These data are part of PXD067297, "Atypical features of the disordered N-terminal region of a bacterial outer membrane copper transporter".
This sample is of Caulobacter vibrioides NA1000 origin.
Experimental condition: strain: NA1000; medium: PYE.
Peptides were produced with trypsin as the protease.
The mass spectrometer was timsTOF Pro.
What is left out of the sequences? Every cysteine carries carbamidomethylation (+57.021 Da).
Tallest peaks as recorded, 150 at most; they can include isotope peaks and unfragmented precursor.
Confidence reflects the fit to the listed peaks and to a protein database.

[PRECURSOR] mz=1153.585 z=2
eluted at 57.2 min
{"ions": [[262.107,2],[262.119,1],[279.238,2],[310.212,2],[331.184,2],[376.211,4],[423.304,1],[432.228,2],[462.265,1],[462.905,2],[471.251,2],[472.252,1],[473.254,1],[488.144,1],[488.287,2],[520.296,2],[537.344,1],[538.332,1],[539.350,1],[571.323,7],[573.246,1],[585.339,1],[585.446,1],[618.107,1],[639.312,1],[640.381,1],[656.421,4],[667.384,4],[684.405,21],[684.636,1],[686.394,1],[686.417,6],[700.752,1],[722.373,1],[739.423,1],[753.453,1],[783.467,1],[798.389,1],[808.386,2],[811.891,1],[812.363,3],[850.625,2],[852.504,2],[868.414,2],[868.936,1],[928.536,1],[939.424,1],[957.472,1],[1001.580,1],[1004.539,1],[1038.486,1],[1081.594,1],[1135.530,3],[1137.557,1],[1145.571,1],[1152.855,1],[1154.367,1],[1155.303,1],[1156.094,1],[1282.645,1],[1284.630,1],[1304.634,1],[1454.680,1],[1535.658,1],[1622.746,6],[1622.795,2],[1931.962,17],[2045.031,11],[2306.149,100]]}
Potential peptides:
- FNLPVLPAGDFPVMSSDGLSSR (90%)
Chemical formula: C103H160N26O32S
Bond coverage: 11 of 21
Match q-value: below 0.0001
Taxon: Caulobacter vibrioides
Order not shown by the fragments: F1-N2, P4-V5, P7-A8, G9-F11, S15-G18, L19-S20, S21-R22
Assigned peaks:
262.119 b2
310.212 internal-LPV
462.265 y4
571.323 b5
667.384 b6-NH3
684.405 b6
808.386 y8
811.891 y16++
852.504 b8
868.414 y17++
939.424 y9
957.472 y19-H2O++
1038.486 y10
1135.530 y11
1454.680 y14
1622.746 y16
1931.962 y19
2045.031 b20
2306.149 precursor